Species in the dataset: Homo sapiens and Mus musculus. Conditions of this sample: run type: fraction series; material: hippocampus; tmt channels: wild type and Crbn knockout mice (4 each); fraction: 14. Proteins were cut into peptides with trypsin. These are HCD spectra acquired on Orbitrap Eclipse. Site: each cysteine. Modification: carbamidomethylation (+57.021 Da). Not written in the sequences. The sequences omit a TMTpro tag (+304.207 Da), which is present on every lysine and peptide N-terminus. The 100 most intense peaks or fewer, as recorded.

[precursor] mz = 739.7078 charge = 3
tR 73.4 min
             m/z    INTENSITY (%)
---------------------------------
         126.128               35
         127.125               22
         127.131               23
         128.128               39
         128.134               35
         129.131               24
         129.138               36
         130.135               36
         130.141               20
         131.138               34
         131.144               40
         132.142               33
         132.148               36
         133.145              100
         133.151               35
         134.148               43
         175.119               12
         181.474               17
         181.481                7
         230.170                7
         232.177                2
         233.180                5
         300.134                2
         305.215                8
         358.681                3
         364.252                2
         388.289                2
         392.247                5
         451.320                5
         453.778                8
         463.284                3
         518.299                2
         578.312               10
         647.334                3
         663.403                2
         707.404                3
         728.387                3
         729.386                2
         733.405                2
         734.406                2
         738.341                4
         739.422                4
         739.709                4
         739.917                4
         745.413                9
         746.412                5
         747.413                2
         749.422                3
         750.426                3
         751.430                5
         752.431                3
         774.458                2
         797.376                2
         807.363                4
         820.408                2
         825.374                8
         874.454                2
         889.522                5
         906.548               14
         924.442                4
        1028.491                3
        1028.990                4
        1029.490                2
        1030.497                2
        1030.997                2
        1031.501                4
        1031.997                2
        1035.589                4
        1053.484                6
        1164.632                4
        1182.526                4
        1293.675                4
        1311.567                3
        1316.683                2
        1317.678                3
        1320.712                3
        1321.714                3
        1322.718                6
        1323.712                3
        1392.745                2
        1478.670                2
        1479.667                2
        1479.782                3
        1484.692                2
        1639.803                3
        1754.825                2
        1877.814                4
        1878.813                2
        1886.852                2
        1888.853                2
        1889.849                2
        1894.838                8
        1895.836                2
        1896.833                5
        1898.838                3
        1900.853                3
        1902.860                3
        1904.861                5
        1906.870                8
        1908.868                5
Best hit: SADCSVEEEPW[+15.9949]KR, 65%; else SADCSVEEEP[+15.9949]WKR, 10%
Localization is not certain.
Observed mass: 2216.102 Da
Identified fragments for the first candidate: 126.128 [reporter], 127.125 [reporter], 127.131 [reporter], 128.128 [reporter], 128.134 [reporter], 129.131 [reporter], 129.138 [reporter], 130.135 [reporter], 130.141 [reporter], 131.138 [reporter], 131.144 [reporter], 132.142 [reporter], 132.148 [reporter], 133.145 [reporter], 133.151 [reporter], 134.148 [reporter], 175.119 [y1], 305.215 [tag ion], 364.252 [a1], 392.247 [b1], 453.778 [y4^2+], 463.284 [b2], 518.299 [y5^2+], 578.312 [b3], 739.709 [p^3+], 797.376 [a5], 807.363 [b5-18], 820.408 [y10^2+], 825.374 [b5], 889.522 [y4-17], 906.548 [y4], 924.442 [b6], 1035.589 [y5], 1053.484 [b7], 1164.632 [y6], 1182.526 [b8], 1293.675 [y7], 1311.567 [b9], 1392.745 [y8], 1479.782 [y9], 1639.803 [y10], 1754.825 [y11]